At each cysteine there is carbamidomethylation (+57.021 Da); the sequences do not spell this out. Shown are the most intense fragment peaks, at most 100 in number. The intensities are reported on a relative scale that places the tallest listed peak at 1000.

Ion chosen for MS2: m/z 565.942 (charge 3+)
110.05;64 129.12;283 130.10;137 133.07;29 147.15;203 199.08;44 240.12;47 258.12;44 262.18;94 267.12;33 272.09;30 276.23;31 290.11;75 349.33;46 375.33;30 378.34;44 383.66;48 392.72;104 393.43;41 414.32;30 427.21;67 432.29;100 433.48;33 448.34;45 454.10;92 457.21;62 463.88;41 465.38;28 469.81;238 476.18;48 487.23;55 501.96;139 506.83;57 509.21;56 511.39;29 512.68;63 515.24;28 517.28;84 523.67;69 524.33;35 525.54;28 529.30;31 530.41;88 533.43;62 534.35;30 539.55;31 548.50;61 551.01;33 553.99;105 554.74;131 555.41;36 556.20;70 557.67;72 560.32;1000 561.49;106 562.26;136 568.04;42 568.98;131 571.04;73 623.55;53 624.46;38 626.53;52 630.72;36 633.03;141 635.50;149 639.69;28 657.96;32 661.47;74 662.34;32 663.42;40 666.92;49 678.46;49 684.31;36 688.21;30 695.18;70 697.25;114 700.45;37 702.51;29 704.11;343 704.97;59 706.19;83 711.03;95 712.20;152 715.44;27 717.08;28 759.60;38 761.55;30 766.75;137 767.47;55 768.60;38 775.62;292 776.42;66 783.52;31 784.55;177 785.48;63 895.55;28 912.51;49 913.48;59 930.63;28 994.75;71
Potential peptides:
1. CEHEKVESHKGVEK: 99%
Mods: only the fixed ones
Chemical formula: C70H114N22O25S
Matched intensity: 51%
Backbone bonds with an ion: 12 of 13
Protein's organism: Toxoplasma gondii
Observed mass: 1694.804 Da
Peak labels: y5 = 560.32 | y12^2 = 704.11 | b13^2 = 775.62 | y1-H2O = 129.12 | y12^3 = 469.81 | y1 = 147.15 | y7 = 784.55 | y11^2 = 635.50 | b10^2 = 633.03 | b9^2 = 568.98 | y6 = 697.25 | y5 isotope = 561.49 | y4 = 432.29 | b12^2 = 711.03 | a2 or y7^3 = 262.18 | b13^3 = 517.28 | b2 = 290.11 | b4 = 556.20 | b3 = 427.21 | H immonium = 110.05 | y7 isotope = 785.48 | y8 = 913.48 | b7 = 912.51 | b5 = 684.31 | y4 isotope = 433.48 | b6 = 783.52 | y2 = 276.23 | y3 = 375.33 | a1 = 133.07

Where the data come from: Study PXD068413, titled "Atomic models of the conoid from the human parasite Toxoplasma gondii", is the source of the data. The sample derives from Toxoplasma gondii. Protein cleavage by trypsin. Spectrometer: Orbitrap Eclipse. Fragment masses are of low resolution, good to about 0.5 m/z.